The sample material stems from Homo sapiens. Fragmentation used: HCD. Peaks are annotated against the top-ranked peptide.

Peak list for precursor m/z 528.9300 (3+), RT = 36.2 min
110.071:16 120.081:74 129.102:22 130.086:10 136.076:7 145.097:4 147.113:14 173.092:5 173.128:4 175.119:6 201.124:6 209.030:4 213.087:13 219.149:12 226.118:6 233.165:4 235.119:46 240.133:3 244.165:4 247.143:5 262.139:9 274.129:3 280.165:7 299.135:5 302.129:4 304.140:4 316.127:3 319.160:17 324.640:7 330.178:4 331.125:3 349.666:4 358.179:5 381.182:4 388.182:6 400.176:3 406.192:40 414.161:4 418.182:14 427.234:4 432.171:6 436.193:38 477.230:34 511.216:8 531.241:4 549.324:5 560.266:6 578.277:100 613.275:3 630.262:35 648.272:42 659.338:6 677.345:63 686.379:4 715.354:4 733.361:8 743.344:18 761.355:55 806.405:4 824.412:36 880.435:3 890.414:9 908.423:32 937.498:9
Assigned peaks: 147.113 = y1 | 262.139 = y2 | 319.160 = y3 | 406.192 = y4 | 477.230 = y5 | 578.277 = y6 | 677.345 = y7 | 824.412 = y8 | 937.498 = y9 | 235.119 = b2 | 436.193 = b4 | 648.272 = b6 | 324.640 = b6^2+ | 761.355 = b7 | 381.182 = b7^2+ | 908.423 = b8 | 129.102 = y1-H2O | 130.086 = y1-NH3 | 388.182 = y4-H2O | 560.266 = y6-H2O | 659.338 = y7-H2O | 806.405 = y8-H2O | 715.354 = y14-H2O^2+ | 304.140 = b3-H2O | 418.182 = b4-H2O | 630.262 = b6-H2O | 316.127 = b6-NH3^2+ | 743.344 = b7-H2O | 890.414 = b8-H2O | 733.361 = a7 | 880.435 = a8 | 145.097 = TA-CO internal | 173.092 = TA internal | 173.128 = VT-CO internal | 201.124 = VT internal | 213.087 = PD internal | 219.149 = FV-CO internal | 247.143 = FV internal | 299.135 = PSN internal | 331.125 = ASGD internal | 414.161 = SNPD internal | 511.216 = PSNPD internal | 110.071 = imm H | 120.081 = imm F
Leading candidate: HPSNPDLFVTASGDK, 0.90
Formula: C69H105N19O24
Theoretical neutral mass: 1583.7580 Da
Bonds covered: 11 of 14
Protein match: THO complex subunit 3 (THOC3, Q96J01)
Residues: 108-122
Organism: Homo sapiens
Neutral mass: 1583.768 Da
Residues the ladder does not order: H1-P2, S3-N4, P5-D6